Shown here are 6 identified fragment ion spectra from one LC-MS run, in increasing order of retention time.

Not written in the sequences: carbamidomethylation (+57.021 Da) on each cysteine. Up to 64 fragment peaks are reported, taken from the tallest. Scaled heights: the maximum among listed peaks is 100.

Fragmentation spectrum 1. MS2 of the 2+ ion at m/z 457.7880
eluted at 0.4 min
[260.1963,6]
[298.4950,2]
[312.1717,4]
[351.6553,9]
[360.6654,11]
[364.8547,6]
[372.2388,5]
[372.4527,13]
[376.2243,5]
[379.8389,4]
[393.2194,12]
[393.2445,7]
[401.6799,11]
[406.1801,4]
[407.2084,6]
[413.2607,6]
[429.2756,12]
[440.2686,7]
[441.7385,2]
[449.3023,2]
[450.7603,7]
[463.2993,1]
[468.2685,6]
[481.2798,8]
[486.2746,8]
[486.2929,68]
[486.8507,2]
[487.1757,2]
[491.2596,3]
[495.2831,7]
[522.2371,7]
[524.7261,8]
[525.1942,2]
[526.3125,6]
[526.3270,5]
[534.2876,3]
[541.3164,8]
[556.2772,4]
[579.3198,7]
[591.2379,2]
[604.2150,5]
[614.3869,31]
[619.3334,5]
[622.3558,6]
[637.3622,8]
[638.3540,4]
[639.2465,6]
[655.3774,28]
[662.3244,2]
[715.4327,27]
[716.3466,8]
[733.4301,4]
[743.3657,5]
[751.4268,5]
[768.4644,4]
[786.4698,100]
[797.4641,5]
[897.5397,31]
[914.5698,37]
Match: KATKPEIK
Probability: 0.99
Explained intensity: 55%
Protein match: Large ribosomal subunit protein uL23 (rplW, Q57CR0)
Location: 35-42
Annotation:
260.1963 → y2
486.2929 → y4
614.3869 → y5
715.4327 → y6
786.4698 → y7
429.2756 → b4
526.3270 → b5
655.3774 → b6
768.4644 → b7
637.3622 → b6-H2O
638.3540 → b6-NH3
751.4268 → b7-NH3
376.2243 → b7-NH3^2+
914.5698 → p

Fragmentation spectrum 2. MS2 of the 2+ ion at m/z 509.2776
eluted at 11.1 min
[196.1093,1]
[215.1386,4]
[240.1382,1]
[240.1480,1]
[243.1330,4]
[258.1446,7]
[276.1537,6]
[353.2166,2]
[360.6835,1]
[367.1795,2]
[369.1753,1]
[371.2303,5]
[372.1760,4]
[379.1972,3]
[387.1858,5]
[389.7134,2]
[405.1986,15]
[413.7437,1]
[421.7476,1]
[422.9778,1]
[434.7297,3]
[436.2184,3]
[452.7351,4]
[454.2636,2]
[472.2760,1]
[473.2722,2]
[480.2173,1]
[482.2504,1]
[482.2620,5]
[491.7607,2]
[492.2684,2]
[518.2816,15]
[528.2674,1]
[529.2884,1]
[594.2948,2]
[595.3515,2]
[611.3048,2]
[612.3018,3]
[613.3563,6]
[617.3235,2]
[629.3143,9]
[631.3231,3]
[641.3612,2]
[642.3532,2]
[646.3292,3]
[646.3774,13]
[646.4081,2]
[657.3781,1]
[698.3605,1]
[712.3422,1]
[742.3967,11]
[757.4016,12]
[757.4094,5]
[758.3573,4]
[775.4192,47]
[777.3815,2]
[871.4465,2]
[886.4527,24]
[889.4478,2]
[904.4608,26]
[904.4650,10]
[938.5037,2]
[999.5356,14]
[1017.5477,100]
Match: LEEKIEEK
Probability: 0.99
Explained intensity: 74%
Protein match: DUF883 domain-containing protein (BruAb1_1648, Q57BL6)
Location: 11-18
Annotation:
276.1537 → y2
405.1986 → y3
518.2816 → y4
646.3774 → y5
775.4192 → y6
904.4608 → y7
452.7351 → y7^2+
243.1330 → b2
372.1760 → b3
613.3563 → b5
742.3967 → b6
871.4465 → b7
436.2184 → b7^2+
258.1446 → y2-H2O
387.1858 → y3-H2O
757.4094 → y6-H2O
886.4527 → y7-H2O
482.2620 → b4-H2O
595.3515 → b5-H2O
215.1386 → a2
1017.5477 → p
353.2166 → internal-EKI-H2O
371.2303 → internal-EKI

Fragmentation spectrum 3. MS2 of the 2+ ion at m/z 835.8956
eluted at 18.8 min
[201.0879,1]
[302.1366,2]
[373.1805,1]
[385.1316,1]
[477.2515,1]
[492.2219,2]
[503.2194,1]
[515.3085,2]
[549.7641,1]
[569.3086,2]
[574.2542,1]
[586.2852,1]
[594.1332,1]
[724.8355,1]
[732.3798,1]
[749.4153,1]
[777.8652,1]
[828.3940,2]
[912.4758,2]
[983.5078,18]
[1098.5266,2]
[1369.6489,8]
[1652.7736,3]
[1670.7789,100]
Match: VSDAEADAYYASRPR
Probability: 0.90
Explained intensity: 88%
Protein match: Pyridoxine/pyridoxamine 5'-phosphate oxidase (pdxH, Q57EU9)
Location: 109-123
Annotation:
515.3085 → y4
749.4153 → y6
912.4758 → y7
983.5078 → y8
1098.5266 → y9
549.7641 → y9^2+
1369.6489 → y12
302.1366 → b3
569.3086 → y5-NH3
732.3798 → y6-NH3
1670.7789 → p

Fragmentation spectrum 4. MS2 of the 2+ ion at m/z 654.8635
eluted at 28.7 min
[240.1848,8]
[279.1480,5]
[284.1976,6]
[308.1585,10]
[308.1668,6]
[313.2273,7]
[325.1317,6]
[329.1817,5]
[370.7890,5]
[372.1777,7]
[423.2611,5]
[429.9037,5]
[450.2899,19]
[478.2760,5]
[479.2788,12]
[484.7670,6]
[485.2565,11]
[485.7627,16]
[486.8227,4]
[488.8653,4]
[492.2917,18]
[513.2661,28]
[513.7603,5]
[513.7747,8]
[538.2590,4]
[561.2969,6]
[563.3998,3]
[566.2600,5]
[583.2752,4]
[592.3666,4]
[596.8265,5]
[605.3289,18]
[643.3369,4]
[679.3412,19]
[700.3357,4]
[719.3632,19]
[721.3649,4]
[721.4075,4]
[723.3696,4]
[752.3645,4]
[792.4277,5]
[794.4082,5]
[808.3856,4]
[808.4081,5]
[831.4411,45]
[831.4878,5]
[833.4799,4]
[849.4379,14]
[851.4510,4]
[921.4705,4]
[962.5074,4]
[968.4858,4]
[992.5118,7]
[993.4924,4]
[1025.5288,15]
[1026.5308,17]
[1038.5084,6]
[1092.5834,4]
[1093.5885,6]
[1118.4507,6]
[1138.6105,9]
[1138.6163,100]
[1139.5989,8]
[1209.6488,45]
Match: VALGHIEELEAK
Probability: 0.99
Explained intensity: 36%
Protein match: Transcriptional regulator, MerR family (BruAb1_0216, Q57FF9)
Location: 83-94
Annotation:
831.4411 → y7
968.4858 → y8
1025.5288 → y9
513.2661 → y9^2+
1138.6105 → y10
1209.6488 → y11
605.3289 → y11^2+
284.1976 → b3
478.2760 → b5
849.4379 → b8
329.1817 → y3-H2O
561.2969 → y10-NH3^2+
372.1777 → internal-IEE
485.2565 → internal-IEEL
1026.5308 → y9 isotope

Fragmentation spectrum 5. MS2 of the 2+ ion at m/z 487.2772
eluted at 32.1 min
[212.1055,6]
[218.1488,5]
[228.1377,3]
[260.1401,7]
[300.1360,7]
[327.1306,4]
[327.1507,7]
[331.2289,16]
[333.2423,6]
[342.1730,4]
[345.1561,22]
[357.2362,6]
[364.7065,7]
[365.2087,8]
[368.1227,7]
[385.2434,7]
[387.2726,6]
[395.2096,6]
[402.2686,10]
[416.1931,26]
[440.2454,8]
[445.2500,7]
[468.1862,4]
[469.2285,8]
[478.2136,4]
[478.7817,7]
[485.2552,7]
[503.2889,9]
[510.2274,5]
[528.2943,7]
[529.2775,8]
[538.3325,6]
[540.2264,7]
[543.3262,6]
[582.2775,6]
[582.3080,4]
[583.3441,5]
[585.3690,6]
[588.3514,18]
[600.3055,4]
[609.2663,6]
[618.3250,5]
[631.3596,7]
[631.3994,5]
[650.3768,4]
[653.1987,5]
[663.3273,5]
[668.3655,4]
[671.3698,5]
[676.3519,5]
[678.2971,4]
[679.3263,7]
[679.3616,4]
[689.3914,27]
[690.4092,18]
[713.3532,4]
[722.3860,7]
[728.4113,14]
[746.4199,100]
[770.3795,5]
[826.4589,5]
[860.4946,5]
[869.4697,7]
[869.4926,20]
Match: NLGTWAIAK
Probability: 0.99
Explained intensity: 44%
Protein match: site-specific DNA-methyltransferase (adenine-specific) (hsdM, Q578W4)
Location: 240-248
Annotation:
218.1488 → y2
331.2289 → y3
402.2686 → y4
588.3514 → y5
689.3914 → y6
746.4199 → y7
228.1377 → b2
385.2434 → y4-NH3
728.4113 → y7-H2O
364.7065 → y7-H2O^2+
345.1561 → internal-GTW
416.1931 → internal-GTWA

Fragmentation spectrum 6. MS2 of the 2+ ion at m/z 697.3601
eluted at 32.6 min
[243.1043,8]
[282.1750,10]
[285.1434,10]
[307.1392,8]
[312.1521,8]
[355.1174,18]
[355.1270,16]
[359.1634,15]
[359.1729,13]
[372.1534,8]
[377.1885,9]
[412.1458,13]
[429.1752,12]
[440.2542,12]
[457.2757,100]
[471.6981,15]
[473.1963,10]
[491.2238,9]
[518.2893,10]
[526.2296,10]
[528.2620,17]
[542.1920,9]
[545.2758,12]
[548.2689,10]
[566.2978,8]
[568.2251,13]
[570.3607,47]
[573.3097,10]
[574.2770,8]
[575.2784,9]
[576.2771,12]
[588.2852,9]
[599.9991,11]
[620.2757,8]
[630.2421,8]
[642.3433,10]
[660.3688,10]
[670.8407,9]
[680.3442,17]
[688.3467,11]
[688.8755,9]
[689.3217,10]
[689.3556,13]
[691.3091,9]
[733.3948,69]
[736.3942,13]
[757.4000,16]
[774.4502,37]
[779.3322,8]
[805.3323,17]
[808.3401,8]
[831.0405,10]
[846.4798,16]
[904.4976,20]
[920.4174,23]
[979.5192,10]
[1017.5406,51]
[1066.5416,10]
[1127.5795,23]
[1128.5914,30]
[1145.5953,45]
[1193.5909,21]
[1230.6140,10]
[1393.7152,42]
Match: FTQNEGFLPVNK
Probability: 0.99
Explained intensity: 46%
Protein match: Putative binding protein BruAb2_0484 (BruAb2_0484, Q578M8)
Location: 329-340
Annotation:
457.2757 → y4
570.3607 → y5
774.4502 → y7
1017.5406 → y9
1145.5953 → y10
573.3097 → y10^2+
377.1885 → b3
491.2238 → b4
620.2757 → b5
440.2542 → y4-NH3
1127.5795 → y10-H2O
359.1729 → b3-H2O
920.4174 → b8-NH3
688.3467 → p-H2O^2+
1393.7152 → p
372.1534 → internal-QNE
429.1752 → internal-QNEG
473.1963 → internal-TQNE
1128.5914 → y10-H2O isotope

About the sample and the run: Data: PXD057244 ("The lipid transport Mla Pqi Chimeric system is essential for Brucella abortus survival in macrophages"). Species sampled: Brucella abortus. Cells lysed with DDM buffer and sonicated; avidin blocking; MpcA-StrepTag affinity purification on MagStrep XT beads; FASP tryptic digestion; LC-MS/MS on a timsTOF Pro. Conditions of this sample: material: cell lysate; extract: Strep-tag affinity pull-down of MpcA (MagStrep XT beads). Proteins were digested with trypsin. Note that the instrument was timsTOF Pro.